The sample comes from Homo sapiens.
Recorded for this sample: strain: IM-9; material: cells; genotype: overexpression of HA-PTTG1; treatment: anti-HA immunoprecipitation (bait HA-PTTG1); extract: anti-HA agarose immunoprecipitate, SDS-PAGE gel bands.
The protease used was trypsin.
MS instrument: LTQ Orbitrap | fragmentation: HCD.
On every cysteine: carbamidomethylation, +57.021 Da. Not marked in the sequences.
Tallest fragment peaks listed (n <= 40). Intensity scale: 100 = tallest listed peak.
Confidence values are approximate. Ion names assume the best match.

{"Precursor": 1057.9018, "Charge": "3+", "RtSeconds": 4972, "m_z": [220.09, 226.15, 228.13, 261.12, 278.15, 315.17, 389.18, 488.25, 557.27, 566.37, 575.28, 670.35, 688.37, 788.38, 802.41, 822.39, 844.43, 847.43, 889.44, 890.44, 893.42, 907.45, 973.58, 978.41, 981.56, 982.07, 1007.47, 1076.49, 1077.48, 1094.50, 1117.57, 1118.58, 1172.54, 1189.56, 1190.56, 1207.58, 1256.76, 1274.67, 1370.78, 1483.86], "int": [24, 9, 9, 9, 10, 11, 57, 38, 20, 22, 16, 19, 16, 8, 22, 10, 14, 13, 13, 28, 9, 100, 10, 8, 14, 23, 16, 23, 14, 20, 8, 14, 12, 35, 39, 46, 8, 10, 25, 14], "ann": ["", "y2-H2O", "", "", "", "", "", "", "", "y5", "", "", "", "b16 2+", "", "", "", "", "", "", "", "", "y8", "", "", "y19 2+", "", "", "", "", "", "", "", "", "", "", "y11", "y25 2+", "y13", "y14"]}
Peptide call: IPKPSTPPGSSCPPGN[Deamidated]ILGGPSVFIFPPKPK - 55% / IPKPSTPPGSSCPPGNILGGPSVFIFPPKPK as its M+1 isotope - 10%
Precursor neutral mass: 3170.684 Da